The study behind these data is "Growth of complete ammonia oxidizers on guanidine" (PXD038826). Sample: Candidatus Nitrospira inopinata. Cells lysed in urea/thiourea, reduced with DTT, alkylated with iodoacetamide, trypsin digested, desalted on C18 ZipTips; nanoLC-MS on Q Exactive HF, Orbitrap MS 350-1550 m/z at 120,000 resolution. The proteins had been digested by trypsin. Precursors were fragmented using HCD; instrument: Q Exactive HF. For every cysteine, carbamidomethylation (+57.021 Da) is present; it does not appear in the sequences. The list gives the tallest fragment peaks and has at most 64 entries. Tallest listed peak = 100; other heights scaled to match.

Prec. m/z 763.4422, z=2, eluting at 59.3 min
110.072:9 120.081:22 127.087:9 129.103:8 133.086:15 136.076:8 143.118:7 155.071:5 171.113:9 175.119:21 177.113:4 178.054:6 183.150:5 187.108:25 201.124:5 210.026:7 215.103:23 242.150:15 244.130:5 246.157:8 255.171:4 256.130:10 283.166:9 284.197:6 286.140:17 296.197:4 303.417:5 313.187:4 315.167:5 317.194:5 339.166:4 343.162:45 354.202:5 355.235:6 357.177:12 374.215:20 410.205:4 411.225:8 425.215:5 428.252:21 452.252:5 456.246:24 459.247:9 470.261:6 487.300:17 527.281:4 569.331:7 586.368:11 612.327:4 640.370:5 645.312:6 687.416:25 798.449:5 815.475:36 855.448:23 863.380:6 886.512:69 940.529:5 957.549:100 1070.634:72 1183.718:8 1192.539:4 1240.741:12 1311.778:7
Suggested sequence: DVAGLLAAQTVLGAAR (almost certain, 99%)
Modifications: none
Formula: C66H116N20O21
Error: +4.9 ppm
Intensity explained: 73%
Cleavages seen: 14 of 15
From protein: Pyrroline-5-carboxylate reductase (proC, A0A0S4KNC4)
Taxon: Candidatus Nitrospira
Order not fixed by the main ion series: D1-V2
Peaks accounted for: y_10 (957.549); y_11 (1070.634); y_9 (886.512); b_4 (343.162); y_8 (815.475); y_7 (687.416); a_2 (187.108); b_5 (456.246); b_2 (215.103); y_1 (175.119); a_5 (428.252); y_4 (374.215); y_5 (487.300); b_3 (286.140); int(AGL) (242.150); y_13 (1240.741); y_6 (586.368); int(VA) (171.113); y_2 (246.157); y_12 (1183.718); b_6 (569.331); int(VA-CO) (143.118); y_14 (1311.778); int(AGLL) (355.235); int(GLL) (284.197); b_7 (640.370); int(TV) (201.124); y_3 (317.194); a_4 (315.167); y_10-NH3 (940.529); y_8-NH3 (798.449); int(LGAA) (313.187)
Probably co-isolated: TPYDTGLDLTDLQPIADHFR, 3+, precursor 763.38. Ions: y_3 (459.247); y_5 (645.312); y_7 (855.448); b_8 (863.380); b_11 (1192.539)